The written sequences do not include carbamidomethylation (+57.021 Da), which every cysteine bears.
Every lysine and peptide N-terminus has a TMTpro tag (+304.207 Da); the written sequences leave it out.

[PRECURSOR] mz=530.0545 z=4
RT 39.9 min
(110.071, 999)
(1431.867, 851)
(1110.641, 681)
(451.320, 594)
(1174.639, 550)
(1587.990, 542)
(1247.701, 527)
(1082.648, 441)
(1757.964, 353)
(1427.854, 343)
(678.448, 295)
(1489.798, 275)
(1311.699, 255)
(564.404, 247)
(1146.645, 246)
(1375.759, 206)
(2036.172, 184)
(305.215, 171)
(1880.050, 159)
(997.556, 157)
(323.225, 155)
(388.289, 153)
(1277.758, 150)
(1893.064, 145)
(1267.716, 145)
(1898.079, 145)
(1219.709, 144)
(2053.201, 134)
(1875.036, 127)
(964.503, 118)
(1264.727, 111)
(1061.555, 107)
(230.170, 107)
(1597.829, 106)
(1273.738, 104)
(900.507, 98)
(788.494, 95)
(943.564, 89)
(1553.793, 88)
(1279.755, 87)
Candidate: MRPQM[Oxidation]PIHQNLK
Chance of being right: 50%
Lower-ranked matches: M[Oxidation]RPQMPIHQNLK (45%)
Positional isomers that this scan does not fully resolve.
Precursor neutral mass: 2116.189 Da
Marked peaks for the leading candidate:
- y1, 451.32
- y2, 564.40
- y3, 678.45
- y5, 943.56
- b5, 964.50
- b6, 1061.56
- b7, 1174.64
- b8, 1311.70
- b10, 1553.79
- y4-H2O, 788.49
- b5-CH4SO, 900.51
- b6-CH4SO, 997.56
- b7-CH4SO, 1110.64
- b8-CH4SO, 1247.70
- b9-CH4SO, 1375.76
- b10-CH4SO, 1489.80
- a7, 1146.65
- Imm-H, 110.07
- whole tag, 305.22

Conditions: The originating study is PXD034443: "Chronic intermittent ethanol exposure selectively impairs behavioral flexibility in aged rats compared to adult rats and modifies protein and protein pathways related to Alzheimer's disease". Taxon: Rattus norvegicus. The peptides come from proteins digested with trypsin. Acquired on Q Exactive HF.